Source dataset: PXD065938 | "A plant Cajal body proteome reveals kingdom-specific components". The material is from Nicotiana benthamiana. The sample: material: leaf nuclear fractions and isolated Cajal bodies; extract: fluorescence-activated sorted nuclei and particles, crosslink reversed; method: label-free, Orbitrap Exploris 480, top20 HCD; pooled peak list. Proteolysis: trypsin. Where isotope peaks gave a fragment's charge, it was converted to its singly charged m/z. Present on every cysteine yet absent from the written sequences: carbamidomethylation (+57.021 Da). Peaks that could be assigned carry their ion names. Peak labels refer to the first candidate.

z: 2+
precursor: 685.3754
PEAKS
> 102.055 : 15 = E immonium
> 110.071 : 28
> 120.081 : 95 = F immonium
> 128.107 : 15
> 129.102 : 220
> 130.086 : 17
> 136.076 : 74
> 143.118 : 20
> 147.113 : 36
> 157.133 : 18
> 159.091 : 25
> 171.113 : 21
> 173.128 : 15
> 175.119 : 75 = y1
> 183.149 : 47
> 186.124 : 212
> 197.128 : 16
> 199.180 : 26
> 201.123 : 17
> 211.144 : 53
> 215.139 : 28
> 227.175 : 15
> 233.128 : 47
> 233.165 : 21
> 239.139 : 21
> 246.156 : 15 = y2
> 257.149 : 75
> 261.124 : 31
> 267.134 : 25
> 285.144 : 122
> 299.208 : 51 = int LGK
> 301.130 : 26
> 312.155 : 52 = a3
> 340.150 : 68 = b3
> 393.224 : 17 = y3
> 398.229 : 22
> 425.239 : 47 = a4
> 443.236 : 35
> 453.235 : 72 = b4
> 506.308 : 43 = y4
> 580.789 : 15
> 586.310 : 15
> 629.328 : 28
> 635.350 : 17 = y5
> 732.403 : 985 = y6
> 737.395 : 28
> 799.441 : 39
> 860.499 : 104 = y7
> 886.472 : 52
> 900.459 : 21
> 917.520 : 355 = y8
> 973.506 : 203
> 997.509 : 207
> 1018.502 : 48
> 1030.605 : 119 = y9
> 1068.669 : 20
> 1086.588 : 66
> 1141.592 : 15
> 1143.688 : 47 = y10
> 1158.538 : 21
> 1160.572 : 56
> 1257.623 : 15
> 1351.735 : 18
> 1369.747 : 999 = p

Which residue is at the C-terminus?
Arginine, i.e. R.

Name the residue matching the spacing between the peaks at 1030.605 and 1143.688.
The spacing of 113.083 matches leucine or isoleucine (L/I), whose residue mass is 113.084.

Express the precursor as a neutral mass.
Taking the proton mass 1.00728 off the m/z and then multiplying by 2 gives 1368.736 Da.

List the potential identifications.
(pyro)-QDILGKPELFAR
Confidence: 99%

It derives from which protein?
THO complex subunit 1 isoform X1 (LOC104222030, A0A1U7VUG1, Nicotiana sylvestris), residues 129 to 140; the same sequence is also encoded elsewhere (other genes: 3).

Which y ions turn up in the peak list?
y1, y2, y3, y4, y5, y6, y7, y8, y9 and y10.

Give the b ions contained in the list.
b3 and b4.